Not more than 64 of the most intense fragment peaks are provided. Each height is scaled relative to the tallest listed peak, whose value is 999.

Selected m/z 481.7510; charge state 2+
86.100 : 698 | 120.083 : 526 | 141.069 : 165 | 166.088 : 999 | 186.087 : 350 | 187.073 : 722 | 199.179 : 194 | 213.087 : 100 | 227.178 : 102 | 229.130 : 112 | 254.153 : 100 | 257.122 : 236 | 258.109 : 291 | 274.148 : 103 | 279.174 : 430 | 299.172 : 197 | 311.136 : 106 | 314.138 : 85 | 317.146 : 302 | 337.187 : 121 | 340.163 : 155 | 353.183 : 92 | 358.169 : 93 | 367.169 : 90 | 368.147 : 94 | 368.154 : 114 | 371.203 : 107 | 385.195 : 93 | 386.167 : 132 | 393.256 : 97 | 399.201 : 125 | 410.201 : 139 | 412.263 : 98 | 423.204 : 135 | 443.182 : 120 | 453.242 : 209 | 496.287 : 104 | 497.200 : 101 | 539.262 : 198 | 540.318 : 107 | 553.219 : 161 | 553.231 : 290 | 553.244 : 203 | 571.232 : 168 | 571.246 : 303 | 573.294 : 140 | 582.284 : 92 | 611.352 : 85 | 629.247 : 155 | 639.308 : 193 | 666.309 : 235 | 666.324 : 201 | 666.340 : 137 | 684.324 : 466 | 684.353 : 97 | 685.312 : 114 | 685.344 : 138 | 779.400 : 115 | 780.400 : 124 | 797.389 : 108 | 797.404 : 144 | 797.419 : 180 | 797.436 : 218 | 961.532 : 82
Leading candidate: GEAGAGQLLF (prob. 99%)
Source protein: WD repeat domain phosphoinositide-interacting protein 2 (WIPI2, Q9Y4P8)
Order not fixed by the main ion series: G1-E2, G4-A5
Peaks accounted for: Imm-F at 120.083; y1 at 166.088; GQ internal at 186.087; b2 at 187.073; LL-CO internal at 199.179; LL internal at 227.178; AGQ internal at 257.122; b3 at 258.109; y2 at 279.174; GQL internal at 299.172; a5 at 358.169; b5-H2O at 368.154; b5 at 386.167; GQLL internal at 412.263; b6 at 443.182; b7-H2O at 553.231; b7 at 571.246; b8-H2O at 666.324; b8 at 684.324; b9-H2O at 779.400; b9-NH3 at 780.400; b9 at 797.419

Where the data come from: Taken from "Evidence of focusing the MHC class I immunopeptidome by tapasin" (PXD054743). Organism of origin: Homo sapiens. The sample: strain: LCL 721.220; material: B-lymphoblast cell line; genotype: HLA-B*44:05 W147A mutant with tapasin; extract: MHC class I immunoaffinity purified peptides, acid eluted; fraction: 3. Note that the peptides were measured with no protease digestion. These spectra were measured on TripleTOF 5600.